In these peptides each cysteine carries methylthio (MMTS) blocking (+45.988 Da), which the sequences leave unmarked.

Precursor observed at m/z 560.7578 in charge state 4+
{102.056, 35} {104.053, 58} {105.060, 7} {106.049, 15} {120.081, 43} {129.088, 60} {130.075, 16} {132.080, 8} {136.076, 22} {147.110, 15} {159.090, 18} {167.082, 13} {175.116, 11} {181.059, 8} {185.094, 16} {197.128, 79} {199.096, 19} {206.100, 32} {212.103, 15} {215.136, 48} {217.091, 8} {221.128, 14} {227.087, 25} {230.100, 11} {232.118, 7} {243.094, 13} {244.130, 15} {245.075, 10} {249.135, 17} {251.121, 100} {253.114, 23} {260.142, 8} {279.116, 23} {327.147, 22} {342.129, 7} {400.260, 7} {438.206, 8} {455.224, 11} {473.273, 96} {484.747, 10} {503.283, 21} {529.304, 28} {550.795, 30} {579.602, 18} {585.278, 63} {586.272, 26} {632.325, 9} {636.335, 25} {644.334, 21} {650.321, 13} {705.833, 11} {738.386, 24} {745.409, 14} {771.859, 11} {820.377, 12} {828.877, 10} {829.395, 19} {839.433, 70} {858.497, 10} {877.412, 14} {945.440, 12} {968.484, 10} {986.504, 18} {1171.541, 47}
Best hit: EIEDPNDQKPEDWDERPK, confident
Theoretical neutral mass: 2239.0029 Da
Mass error: -0.4 ppm
Cleavages seen: 10 of 17
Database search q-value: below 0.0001
Observed mass: 2239.002 Da
Order not fixed by the main ion series: E1-D4, D7-Q8, P10-E11, D12-W13, R16-P17
Matched peaks: 585.278 = y14³⁺ | 215.136 = a2 | 1171.541 = y9 | 102.056 = a1 | 529.304 = y4 | 586.272 = y9²⁺ | 644.334 = y5 | 159.090 = imm W | 147.110 = y1 | 877.412 = y14²⁺ | 650.321 = y10²⁺ | 945.440 = y7 | 820.377 = y13-NH3²⁺ | 771.859 = y12²⁺ | 705.833 = y11-NH3²⁺ | 828.877 = y13²⁺ | 342.129 = int EDP | 400.260 = y3

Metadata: The sample analysed here came from Gallus gallus. enzyme=trypsin. Instrument of acquisition: Q Exactive.